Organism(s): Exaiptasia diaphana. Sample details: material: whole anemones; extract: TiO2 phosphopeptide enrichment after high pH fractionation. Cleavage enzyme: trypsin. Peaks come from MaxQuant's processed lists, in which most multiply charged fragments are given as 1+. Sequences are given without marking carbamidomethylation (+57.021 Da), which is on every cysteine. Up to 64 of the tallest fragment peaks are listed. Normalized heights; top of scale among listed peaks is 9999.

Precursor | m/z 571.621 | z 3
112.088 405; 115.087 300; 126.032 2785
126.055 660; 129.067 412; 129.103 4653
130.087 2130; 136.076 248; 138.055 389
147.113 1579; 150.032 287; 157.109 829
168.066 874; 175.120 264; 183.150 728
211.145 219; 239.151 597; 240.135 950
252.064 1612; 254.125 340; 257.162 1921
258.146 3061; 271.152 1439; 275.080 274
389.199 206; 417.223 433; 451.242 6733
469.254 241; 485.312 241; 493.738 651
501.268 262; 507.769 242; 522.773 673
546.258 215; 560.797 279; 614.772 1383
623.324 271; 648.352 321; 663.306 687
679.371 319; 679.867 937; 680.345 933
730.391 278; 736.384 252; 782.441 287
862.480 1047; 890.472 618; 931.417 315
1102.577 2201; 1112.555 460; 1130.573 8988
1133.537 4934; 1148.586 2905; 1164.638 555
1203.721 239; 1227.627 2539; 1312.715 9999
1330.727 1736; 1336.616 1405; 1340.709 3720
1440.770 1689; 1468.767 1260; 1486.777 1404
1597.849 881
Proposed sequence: RNPT[Phospho]PERPAEPIQK (high, 99%)
Chemical formula: C70H118N23O25P
Explained intensity: 47%
Bonds covered: 6 of 13
Protein match: Methylcytosine dioxygenase TET (A0A913X8V7)
Protein positions: 1120-1133
Observed mass: 1711.841 Da
Assignments: {"immonium R-17": 112.088, "y(1)-18": 129.103, "y(1)-17": 130.087, "y(1)": 147.113, "int PI-28": 183.150, "int PI": 211.145, "b(2)-17": 254.125, "y(2)-18": 257.162, "y(2)-17": 258.146, "b(2)": 271.152, "b(7)-98(2+)": 417.223, "b(4)-98": 451.242, "y(4)": 485.312, "b(9)-98(2+)": 501.268, "b(11)(2+)": 663.306, "y(7)": 782.441, "b(7)": 931.417, "b(10)-98": 1130.573, "y(10)": 1164.638, "b(11)-98": 1227.627, "b(12)-98": 1340.709, "b(13)-98": 1468.767}